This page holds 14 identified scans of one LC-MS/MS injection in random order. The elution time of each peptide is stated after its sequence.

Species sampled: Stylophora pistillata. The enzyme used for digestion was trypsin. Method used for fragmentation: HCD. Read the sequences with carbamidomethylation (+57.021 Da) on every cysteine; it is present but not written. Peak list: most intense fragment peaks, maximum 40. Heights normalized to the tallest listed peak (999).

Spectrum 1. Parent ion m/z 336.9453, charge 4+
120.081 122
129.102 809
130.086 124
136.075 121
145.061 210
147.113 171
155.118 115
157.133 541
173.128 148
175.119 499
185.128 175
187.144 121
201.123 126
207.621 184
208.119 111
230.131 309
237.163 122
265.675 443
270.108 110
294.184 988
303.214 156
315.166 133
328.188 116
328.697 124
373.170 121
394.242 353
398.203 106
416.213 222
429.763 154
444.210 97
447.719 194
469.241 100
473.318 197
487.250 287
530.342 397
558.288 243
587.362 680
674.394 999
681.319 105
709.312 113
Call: AKDTAALSGGGLKR
Est. probability: 99%
Not ruled out: none found
Peaks accounted for: 175.119: y(1); 303.214: y(2); 473.318: y(4); 237.163: y(4)++; 530.342: y(5); 265.675: y(5)++; 587.362: y(6); 294.184: y(6)++; 674.394: y(7); 394.242: y(8)++; 429.763: y(9)++; 315.166: b(3); 416.213: b(4); 487.250: b(5); 558.288: b(6); 328.697: y(7)-H2O++; 398.203: b(4)-H2O; 469.241: b(5)-H2O; 145.061: internal SG; 157.133: internal AL-CO; 173.128: internal LS-CO; 185.128: internal AL; 201.123: internal LS
RT (min): 5.7

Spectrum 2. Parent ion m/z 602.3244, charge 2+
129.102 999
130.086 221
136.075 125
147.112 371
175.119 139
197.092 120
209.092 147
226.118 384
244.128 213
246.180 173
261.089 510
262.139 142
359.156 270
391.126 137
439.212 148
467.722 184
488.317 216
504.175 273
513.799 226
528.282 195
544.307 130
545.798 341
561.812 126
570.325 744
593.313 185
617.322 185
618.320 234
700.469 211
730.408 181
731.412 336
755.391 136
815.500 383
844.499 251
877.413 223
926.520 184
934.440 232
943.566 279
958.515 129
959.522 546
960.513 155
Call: (ac)-AM(ox)QDVINKVK
Est. probability: 99%
Not ruled out: none found
Peaks accounted for: 147.112: y(1); 246.180: y(2); 488.317: y(4); 700.469: y(6); 815.500: y(7); 545.798: y(9)++; 261.089: b(2); 504.175: b(4); 129.102: y(1)-H2O; 130.086: y(1)-NH3; 926.520: y(8)-NH3; 513.799: y(9)-CH4SO++; 197.092: b(2)-CH4SO; 570.325: p-CH4SO++; 593.313: p-H2O++; 391.126: internal M(ox)QD
RT (min): 22.3

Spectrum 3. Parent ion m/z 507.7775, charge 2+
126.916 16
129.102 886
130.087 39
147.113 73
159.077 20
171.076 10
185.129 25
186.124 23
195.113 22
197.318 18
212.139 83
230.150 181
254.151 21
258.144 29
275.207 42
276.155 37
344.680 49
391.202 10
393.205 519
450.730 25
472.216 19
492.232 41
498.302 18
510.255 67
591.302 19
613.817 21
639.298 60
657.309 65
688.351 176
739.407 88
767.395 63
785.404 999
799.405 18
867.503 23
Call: TKPPVSEEK
Est. probability: 99%
Not ruled out: none found
Peaks accounted for: 147.113: y(1); 276.155: y(2); 492.232: y(4); 591.302: y(5); 688.351: y(6); 344.680: y(6)++; 785.404: y(7); 393.205: y(7)++; 230.150: b(2); 129.102: y(1)-H2O; 130.087: y(1)-NH3; 258.144: y(2)-H2O; 767.395: y(7)-H2O; 212.139: b(2)-H2O; 195.113: internal PP; 510.255: internal PPVSE; 639.298: internal PPVSEE
RT (min): 1.3

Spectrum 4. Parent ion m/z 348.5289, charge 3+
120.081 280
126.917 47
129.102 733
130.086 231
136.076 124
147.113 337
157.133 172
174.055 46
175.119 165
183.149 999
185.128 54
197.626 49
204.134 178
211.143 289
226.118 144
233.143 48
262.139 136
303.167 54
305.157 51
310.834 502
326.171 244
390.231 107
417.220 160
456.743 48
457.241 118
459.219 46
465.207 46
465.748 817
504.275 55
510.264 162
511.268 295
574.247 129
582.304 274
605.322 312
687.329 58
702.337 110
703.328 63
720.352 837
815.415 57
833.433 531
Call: IPLDTNKDK
Est. probability: 99%
Not ruled out: none found
Peaks accounted for: 147.113: y(1); 262.139: y(2); 390.231: y(3); 504.275: y(4); 605.322: y(5); 303.167: y(5)++; 720.352: y(6); 833.433: y(7); 417.220: y(7)++; 465.748: y(8)++; 310.834: y(8)+++; 211.143: b(2); 129.102: y(1)-H2O; 130.086: y(1)-NH3; 702.337: y(6)-H2O; 703.328: y(6)-NH3; 815.415: y(7)-H2O; 456.743: y(8)-H2O++; 457.241: y(8)-NH3++; 183.149: a(2); 326.171: internal PLD; 459.219: internal DTNK
RT (min): 6.9

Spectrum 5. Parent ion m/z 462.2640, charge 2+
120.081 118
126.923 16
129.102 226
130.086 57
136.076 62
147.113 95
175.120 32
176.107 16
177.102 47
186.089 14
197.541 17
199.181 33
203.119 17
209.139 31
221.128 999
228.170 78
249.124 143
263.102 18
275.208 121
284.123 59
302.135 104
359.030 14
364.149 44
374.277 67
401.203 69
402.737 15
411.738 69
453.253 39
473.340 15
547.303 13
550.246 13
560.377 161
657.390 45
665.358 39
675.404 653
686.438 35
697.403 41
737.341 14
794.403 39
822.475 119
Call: TFDSVVKK
Est. probability: 99%
Not ruled out: none found
Peaks accounted for: 147.113: y(1); 275.208: y(2); 374.277: y(3); 473.340: y(4); 560.377: y(5); 675.404: y(6); 822.475: y(7); 411.738: y(7)++; 249.124: b(2); 364.149: b(3); 550.246: b(5); 129.102: y(1)-H2O; 130.086: y(1)-NH3; 657.390: y(6)-H2O; 402.737: y(7)-H2O++; 221.128: a(2); 228.170: internal VK; 263.102: internal FD; 284.123: internal DSV-H2O; 302.135: internal DSV; 401.203: internal DSVV; 120.081: imm F
RT (min): 9.4

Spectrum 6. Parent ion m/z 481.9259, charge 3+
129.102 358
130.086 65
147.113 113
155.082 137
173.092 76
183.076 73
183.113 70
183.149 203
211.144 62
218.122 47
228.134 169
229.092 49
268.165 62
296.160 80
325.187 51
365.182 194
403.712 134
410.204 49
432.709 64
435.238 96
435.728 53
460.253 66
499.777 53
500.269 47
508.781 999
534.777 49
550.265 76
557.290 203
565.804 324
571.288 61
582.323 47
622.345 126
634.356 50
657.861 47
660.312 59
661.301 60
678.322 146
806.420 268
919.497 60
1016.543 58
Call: EALNPIKQDCKK
Est. probability: 99%
Not ruled out: none found
Peaks accounted for: 147.113: y(1); 435.238: y(3); 218.122: y(3)++; 550.265: y(4); 678.322: y(5); 806.420: y(6); 403.712: y(6)++; 919.497: y(7); 460.253: y(7)++; 508.781: y(8)++; 565.804: y(9)++; 622.345: y(10)++; 657.861: y(11)++; 129.102: y(1)-H2O; 130.086: y(1)-NH3; 660.312: y(5)-H2O; 661.301: y(5)-NH3; 499.777: y(8)-H2O++; 500.269: y(8)-NH3++; 557.290: y(9)-NH3++; 183.076: b(2)-H2O; 296.160: b(3)-H2O; 410.204: b(4)-H2O; 173.092: a(2); 183.149: internal PI-CO; 211.144: internal PI; 228.134: internal LN; 325.187: internal LNP; 582.323: internal PIKQD
RT (min): 6.9

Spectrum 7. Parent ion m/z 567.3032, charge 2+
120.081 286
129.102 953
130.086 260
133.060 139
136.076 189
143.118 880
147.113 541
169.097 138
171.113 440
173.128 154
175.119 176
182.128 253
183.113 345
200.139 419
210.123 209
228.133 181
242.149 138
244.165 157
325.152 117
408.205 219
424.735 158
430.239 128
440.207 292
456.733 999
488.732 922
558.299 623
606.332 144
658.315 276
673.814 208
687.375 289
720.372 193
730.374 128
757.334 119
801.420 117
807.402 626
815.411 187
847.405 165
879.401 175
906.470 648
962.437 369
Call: QVVSNSCLVK
Est. probability: 99%
Not ruled out: none found
Peaks accounted for: 147.113: y(1); 606.332: y(5); 720.372: y(6); 807.402: y(7); 906.470: y(8); 228.133: b(2); 129.102: y(1)-H2O; 130.086: y(1)-NH3; 210.123: b(2)-H2O; 757.334: b(7)-H2O; 200.139: a(2); 558.299: p-H2O++
RT (min): 16.0

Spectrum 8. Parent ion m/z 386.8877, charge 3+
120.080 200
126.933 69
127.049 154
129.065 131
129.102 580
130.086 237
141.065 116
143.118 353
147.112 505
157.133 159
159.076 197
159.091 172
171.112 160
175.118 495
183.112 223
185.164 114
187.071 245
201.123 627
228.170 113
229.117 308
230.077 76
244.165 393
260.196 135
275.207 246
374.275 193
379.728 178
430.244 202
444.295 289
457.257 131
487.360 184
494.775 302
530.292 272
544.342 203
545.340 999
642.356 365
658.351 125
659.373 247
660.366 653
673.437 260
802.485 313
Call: VAGEEWLVKK
Est. probability: 99%
Not ruled out: none found
Peaks accounted for: 147.112: y(1); 275.207: y(2); 374.275: y(3); 487.360: y(4); 673.437: y(5); 802.485: y(6); 494.775: y(8)++; 530.292: y(9)++; 171.112: b(2); 129.102: y(1)-H2O; 130.086: y(1)-NH3; 457.257: y(7)-H2O++; 143.118: a(2); 159.091: imm W
RT (min): 22.3

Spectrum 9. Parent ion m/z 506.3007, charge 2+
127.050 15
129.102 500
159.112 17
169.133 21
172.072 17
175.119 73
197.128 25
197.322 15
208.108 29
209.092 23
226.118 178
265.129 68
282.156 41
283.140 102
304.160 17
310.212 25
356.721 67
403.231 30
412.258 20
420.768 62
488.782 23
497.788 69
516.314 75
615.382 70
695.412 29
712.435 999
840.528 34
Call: GNKPVLVER
Est. probability: 99%
Not ruled out: none found
Peaks accounted for: 175.119: y(1); 304.160: y(2); 403.231: y(3); 516.314: y(4); 615.382: y(5); 712.435: y(6); 356.721: y(6)++; 840.528: y(7); 420.768: y(7)++; 172.072: b(2); 695.412: y(6)-NH3; 412.258: y(7)-NH3++; 282.156: b(3)-H2O; 283.140: b(3)-NH3; 497.788: p-NH3++; 169.133: internal PV-CO; 197.128: internal PV; 310.212: internal PVL
RT (min): 7.0

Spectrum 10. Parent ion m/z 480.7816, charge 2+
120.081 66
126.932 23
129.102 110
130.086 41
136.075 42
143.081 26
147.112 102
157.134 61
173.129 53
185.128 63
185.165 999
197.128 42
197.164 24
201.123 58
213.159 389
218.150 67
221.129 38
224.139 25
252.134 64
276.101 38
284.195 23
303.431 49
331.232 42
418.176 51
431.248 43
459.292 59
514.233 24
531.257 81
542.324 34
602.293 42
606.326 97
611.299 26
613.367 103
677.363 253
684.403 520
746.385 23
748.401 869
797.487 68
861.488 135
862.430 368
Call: VLAAM(ox)QLAK
Est. probability: 99%
Not ruled out: none found
Peaks accounted for: 147.112: y(1); 218.150: y(2); 331.232: y(3); 459.292: y(4); 606.326: y(5); 677.363: y(6); 748.401: y(7); 861.488: y(8); 431.248: y(8)++; 213.159: b(2); 284.195: b(3); 129.102: y(1)-H2O; 130.086: y(1)-NH3; 201.123: y(2)-NH3; 613.367: y(6)-CH4SO; 684.403: y(7)-CH4SO; 797.487: y(8)-CH4SO; 185.165: a(2); 143.081: internal AA; 157.134: internal LA-CO; 185.128: internal LA; 276.101: internal M(ox)Q; 418.176: internal AAM(ox)Q
RT (min): 17.5

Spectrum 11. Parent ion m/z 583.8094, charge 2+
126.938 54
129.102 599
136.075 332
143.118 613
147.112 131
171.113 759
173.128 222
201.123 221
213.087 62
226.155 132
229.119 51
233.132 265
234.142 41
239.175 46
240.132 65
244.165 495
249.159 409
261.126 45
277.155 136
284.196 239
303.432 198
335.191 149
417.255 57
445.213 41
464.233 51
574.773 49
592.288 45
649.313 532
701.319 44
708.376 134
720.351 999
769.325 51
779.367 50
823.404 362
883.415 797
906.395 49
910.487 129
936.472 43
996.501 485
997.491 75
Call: AVLYAGQETSK
Est. probability: 99%
Not ruled out: none found
Peaks accounted for: 147.112: y(1); 234.142: y(2); 335.191: y(3); 464.233: y(4); 592.288: y(5); 649.313: y(6); 720.351: y(7); 883.415: y(8); 996.501: y(9); 171.113: b(2); 284.196: b(3); 129.102: y(1)-H2O; 143.118: a(2); 249.159: internal LY-CO; 277.155: internal LY; 136.075: imm Y
RT (min): 15.0

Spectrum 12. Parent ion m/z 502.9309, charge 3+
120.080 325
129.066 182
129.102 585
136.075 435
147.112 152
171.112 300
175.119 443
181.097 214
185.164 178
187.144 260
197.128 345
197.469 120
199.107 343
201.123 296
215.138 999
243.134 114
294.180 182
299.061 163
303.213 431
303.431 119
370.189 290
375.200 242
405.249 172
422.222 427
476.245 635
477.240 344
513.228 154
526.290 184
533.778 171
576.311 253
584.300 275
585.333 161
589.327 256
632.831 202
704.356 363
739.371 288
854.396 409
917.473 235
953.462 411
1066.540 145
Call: EIPTIVDYGTDKR
Est. probability: 99%
Not ruled out: none found
Peaks accounted for: 175.119: y(1); 303.213: y(2); 576.311: y(5); 739.371: y(6); 370.189: y(6)++; 854.396: y(7); 953.462: y(8); 477.240: y(8)++; 1066.540: y(9); 533.778: y(9)++; 584.300: y(10)++; 632.831: y(11)++; 422.222: y(11)+++; 243.134: b(2); 215.138: a(2); 171.112: internal PT-CO; 181.097: internal PT-H2O; 199.107: internal PT; 136.075: imm Y
RT (min): 43.9

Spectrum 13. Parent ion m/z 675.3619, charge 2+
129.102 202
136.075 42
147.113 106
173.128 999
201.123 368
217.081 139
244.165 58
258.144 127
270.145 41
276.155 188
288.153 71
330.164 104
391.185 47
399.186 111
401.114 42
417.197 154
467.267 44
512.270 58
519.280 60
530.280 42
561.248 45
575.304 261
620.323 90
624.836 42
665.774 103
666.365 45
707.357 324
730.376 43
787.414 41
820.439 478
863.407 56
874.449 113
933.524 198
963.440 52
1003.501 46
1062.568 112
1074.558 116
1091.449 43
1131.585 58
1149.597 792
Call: TVSEILSTKDEK
Est. probability: 99%
Not ruled out: none found
Peaks accounted for: 147.113: y(1); 276.155: y(2); 391.185: y(3); 519.280: y(4); 620.323: y(5); 707.357: y(6); 820.439: y(7); 933.524: y(8); 467.267: y(8)++; 1062.568: y(9); 1149.597: y(10); 575.304: y(10)++; 624.836: y(11)++; 201.123: b(2); 288.153: b(3); 417.197: b(4); 530.280: b(5); 1074.558: b(10); 129.102: y(1)-H2O; 258.144: y(2)-H2O; 1131.585: y(10)-H2O; 270.145: b(3)-H2O; 399.186: b(4)-H2O; 512.270: b(5)-H2O; 173.128: a(2); 217.081: internal SE; 330.164: internal SEI
RT (min): 16.2

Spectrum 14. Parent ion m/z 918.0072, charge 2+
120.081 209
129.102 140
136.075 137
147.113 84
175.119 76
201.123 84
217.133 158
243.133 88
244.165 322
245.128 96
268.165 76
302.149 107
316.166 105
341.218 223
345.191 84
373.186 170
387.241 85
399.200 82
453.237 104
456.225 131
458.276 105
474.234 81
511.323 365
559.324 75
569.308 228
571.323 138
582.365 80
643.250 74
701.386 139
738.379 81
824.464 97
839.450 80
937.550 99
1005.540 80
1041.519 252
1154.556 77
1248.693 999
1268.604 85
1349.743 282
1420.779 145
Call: IGPFATPDVIQNAPGLPK
Est. probability: 99%
Not ruled out: none found
Peaks accounted for: 147.113: y(1); 244.165: y(2); 511.323: y(5); 582.365: y(6); 824.464: y(8); 937.550: y(9); 1248.693: y(12); 1349.743: y(13); 1420.779: y(14); 268.165: b(3); 129.102: y(1)-H2O; 569.308: b(6)-H2O; 217.133: internal PF-CO; 245.128: internal PF; 302.149: internal GPF; 316.166: internal PFA; 341.218: internal VIQ; 373.186: internal GPFA; 120.081: imm F
RT (min): 63.0